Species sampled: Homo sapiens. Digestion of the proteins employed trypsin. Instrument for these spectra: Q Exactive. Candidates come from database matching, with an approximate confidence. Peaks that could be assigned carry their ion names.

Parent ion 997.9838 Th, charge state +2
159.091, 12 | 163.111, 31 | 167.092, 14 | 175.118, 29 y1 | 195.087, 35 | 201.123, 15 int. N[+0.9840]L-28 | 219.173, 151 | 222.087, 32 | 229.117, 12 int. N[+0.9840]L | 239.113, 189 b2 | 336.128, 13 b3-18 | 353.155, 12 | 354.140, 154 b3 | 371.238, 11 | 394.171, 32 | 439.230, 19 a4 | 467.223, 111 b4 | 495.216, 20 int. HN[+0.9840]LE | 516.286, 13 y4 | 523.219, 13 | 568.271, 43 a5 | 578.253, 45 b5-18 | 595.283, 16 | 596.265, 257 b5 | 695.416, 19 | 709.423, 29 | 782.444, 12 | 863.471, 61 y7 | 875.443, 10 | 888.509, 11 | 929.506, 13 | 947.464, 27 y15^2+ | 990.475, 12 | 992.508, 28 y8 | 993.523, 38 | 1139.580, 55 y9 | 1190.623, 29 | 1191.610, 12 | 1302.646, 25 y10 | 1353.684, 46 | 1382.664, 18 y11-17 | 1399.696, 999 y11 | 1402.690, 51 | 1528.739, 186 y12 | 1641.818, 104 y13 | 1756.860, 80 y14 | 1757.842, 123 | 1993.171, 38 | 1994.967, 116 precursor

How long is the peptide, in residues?
It contains 16 residues.

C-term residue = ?
It is arginine (R).

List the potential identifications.
THN[+0.9840]LEPYFESFINNLR
Estimated confidence: very strong

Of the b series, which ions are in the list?
b2, b3, b4 and b5.

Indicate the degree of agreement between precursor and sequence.
The deviation from the calculated m/z of 997.9840 is -0.2 ppm.